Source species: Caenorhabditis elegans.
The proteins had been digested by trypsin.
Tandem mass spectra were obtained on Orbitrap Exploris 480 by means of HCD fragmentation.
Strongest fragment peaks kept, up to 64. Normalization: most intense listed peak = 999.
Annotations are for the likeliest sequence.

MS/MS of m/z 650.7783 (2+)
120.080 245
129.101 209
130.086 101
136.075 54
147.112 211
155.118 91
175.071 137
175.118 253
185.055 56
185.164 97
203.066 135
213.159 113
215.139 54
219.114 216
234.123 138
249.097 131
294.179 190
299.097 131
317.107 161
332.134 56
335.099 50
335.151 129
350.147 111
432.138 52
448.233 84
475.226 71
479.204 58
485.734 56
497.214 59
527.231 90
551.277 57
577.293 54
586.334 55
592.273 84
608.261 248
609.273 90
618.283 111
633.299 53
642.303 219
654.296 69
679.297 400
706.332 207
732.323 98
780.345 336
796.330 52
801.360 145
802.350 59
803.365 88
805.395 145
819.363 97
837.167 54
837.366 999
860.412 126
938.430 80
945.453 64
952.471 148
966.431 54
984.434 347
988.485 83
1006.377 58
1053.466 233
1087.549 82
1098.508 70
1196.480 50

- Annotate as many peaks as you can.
  y1 (175.12); y2 (335.15); y3 (448.23); y4 (608.26); y5 (679.30); y6 (780.35); y7 (837.37); y8 (984.43); b2 (203.07); b3 (317.11); y7-H2O (819.36); y8-H2O (966.43); b2-H2O (185.06); b3-H2O (299.10); a2 (175.07); imm F (120.08)

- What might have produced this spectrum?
  * DSNFGTAC[+57.0215]IC[+57.0215]R (confidence 90%)